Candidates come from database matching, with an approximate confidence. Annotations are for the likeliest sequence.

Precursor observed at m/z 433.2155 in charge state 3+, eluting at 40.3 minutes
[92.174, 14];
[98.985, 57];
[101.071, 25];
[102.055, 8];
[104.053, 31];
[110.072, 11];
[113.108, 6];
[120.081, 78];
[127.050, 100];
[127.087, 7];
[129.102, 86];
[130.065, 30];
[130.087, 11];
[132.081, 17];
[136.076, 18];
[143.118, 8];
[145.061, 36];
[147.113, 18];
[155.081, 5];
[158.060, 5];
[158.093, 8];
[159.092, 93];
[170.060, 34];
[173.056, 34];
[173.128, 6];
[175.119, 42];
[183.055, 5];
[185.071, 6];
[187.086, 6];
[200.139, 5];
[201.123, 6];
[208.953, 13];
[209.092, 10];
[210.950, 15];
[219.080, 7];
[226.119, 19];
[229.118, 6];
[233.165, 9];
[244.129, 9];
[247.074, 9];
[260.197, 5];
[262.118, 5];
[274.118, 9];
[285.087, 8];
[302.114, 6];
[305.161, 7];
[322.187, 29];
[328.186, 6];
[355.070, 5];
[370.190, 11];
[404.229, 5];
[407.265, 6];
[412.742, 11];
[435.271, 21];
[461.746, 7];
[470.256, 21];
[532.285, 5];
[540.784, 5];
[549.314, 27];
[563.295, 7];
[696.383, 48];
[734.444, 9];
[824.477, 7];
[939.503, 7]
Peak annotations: 120.081 imm F | 145.061 a(2)+ | 158.093 y(1)-NH3+ | 159.092 imm W | 173.056 b(2)+ | 175.119 y(1)+ | 244.129 internal DK | 262.118 internal FN | 274.118 internal DW-CO | 302.114 internal DW | 305.161 y(2)-NH3+ | 322.187 y(2)+ | 404.229 y(6)-NH3++ | 412.742 y(6)++ | 435.271 y(3)+ | 461.746 y(7)-NH3++ | 470.256 y(7)++ | 532.285 y(4)-NH3+ | 549.314 y(4)+ | 563.295 y(8)++ | 696.383 y(5)+ | 824.477 y(6)+ | 939.503 y(7)+
Candidates: {"GDWDKFNLFR": "99%"}
Elemental formula: C61H84N16O16 | Monoisotopic mass: 1296.6251 Da | Error: -0.3 ppm | Share of listed intensity explained: 44% | Protein match: Na(+)-translocating NADH-quinone reductase subunit F (nqrF, B6EIC8) | Organism: Aliivibrio salmonicida | Precursor neutral mass: 1296.625 Da

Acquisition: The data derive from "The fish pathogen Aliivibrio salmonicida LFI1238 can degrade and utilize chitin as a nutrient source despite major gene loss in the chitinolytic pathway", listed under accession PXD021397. The sample is from Aliivibrio salmonicida LFI1238. Experimental condition: strain: LFI1238; medium: minimal medium with 1% beta-chitin as sole carbon source; time: mid-exponential phase. For digestion, trypsin was used. The mass spectrometer used was Q Exactive, with HCD as the fragmentation method.